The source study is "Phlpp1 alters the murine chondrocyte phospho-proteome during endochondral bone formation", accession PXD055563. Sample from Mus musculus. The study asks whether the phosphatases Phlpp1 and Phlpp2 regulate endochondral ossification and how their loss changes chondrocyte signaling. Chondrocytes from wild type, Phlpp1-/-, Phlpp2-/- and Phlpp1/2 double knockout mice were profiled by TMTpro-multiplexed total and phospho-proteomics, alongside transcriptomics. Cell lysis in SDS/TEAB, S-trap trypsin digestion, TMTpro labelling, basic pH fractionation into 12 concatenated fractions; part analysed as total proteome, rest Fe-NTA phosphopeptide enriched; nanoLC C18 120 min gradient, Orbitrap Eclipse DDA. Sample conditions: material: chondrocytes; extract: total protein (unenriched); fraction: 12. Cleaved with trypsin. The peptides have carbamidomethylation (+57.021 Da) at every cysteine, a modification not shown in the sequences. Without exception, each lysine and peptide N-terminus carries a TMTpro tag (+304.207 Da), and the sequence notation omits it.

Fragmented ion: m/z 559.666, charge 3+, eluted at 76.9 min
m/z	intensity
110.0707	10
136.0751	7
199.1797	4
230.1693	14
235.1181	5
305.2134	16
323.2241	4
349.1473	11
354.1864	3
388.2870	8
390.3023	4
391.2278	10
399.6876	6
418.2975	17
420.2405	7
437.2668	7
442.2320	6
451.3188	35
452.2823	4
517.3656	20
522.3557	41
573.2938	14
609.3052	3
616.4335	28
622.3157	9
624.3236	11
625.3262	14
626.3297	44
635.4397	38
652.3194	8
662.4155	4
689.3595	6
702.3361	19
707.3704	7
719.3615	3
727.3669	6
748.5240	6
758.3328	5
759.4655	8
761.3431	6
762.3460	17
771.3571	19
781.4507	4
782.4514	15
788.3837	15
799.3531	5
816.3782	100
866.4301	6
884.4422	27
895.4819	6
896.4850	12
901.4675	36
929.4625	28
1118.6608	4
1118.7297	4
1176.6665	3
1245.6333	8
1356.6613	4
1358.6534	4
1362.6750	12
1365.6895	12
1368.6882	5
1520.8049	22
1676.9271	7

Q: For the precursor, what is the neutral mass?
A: A neutral mass of 1675.976 Da follows from (m/z − 1.00728) × 3.

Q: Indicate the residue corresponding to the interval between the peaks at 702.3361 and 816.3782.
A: The step is 114.0421; asparagine (N) has residue mass 114.0429 and matches it.

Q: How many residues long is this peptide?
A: Length: 9 residues.

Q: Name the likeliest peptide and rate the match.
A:
1. DH[+15.9949]ENIIIAK	highly likely, 90%

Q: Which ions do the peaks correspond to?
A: y1 at 451.3188 | y2 at 522.3557 | y3 at 635.4397 | y4 at 748.5240 | b1 at 420.2405 | b2 at 573.2938 | b3 at 702.3361 | b4 at 816.3782 | b5 at 929.4625 | b4-NH3 at 799.3531 | b4-H2O++ at 399.6876 | a4 at 788.3837 | a5 at 901.4675 | imm. H at 110.0707 | tag ion at 305.2134

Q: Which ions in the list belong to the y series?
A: y1, y2, y3 and y4.